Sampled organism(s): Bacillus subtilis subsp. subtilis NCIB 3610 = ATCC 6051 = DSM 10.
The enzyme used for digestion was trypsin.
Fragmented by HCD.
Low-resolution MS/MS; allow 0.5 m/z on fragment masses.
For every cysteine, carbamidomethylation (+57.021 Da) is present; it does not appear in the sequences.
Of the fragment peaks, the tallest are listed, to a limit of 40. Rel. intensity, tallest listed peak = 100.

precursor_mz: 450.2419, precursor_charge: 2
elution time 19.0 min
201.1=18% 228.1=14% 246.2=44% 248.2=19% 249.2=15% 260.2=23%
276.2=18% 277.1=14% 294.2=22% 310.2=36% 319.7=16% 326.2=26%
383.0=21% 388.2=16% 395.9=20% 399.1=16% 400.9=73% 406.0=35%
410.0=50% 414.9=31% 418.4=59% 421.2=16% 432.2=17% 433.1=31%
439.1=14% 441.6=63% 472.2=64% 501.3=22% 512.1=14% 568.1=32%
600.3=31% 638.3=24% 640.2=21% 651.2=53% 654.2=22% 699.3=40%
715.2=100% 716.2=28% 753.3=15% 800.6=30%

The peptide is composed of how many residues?
7 residues long.

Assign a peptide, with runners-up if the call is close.
M[+15.9949]NHLQLK - 0.99

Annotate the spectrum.
y2 at 260.2; y3 at 388.2; y4 at 501.3; y5 at 638.3; y5(2+) at 319.7; b3 at 399.1; b4 at 512.1; b5 at 640.2; b6 at 753.3; p-H2O(2+) at 441.6

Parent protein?
Probable nicotinate-nucleotide pyrophosphorylase [carboxylating] (nadC, P39666), residues 1 to 7.

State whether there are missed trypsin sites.
No.

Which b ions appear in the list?
b3, b4, b5 and b6.

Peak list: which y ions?
y2, y3, y4 and y5.